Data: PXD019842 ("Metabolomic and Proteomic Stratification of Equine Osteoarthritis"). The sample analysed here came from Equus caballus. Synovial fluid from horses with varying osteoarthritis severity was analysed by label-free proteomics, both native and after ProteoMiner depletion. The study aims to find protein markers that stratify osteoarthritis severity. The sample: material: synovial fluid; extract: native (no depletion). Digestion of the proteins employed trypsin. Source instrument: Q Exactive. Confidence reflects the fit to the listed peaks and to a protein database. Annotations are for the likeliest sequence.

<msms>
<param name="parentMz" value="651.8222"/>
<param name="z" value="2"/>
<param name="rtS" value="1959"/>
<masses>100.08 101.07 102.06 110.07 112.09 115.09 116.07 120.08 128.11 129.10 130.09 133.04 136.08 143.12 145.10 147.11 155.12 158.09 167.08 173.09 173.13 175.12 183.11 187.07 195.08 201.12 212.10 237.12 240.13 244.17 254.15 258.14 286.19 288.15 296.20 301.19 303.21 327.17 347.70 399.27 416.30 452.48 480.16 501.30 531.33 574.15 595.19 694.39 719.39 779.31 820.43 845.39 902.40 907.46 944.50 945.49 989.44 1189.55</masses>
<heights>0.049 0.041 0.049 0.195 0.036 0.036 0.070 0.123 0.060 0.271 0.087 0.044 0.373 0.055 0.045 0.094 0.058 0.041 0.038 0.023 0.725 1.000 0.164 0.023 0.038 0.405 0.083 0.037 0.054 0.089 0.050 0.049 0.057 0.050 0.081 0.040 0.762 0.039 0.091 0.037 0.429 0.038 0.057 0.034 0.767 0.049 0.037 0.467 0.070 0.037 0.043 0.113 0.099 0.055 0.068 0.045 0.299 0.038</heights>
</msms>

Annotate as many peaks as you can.
immonium R-NH3 = 112.09; immonium Y = 136.08; y1-NH3 = 158.09; a2 = 173.13; y1 = 175.12; b2-H2O = 183.11; b2 = 201.12; internal ISG-H2O = 240.13; internal ISG = 258.14; y2-NH3 = 286.19; internal SIS = 288.15; b3-H2O = 296.20; y2 = 303.21; y5++ = 347.70; y3-NH3 = 399.27; y3 = 416.30; y4 = 531.33; y5 = 694.39; y6 = 845.39; y7 = 902.40; y8 = 989.44; y10 = 1189.55

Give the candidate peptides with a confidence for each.
#1 LSISGC(triox)YDLKR (prob. 90%)

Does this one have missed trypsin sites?
1 missed, following K10.

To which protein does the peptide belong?
Serpin family A member 1 (SERPINA1, A0A5F5PRE7), residues 318 to 328.

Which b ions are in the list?
b2.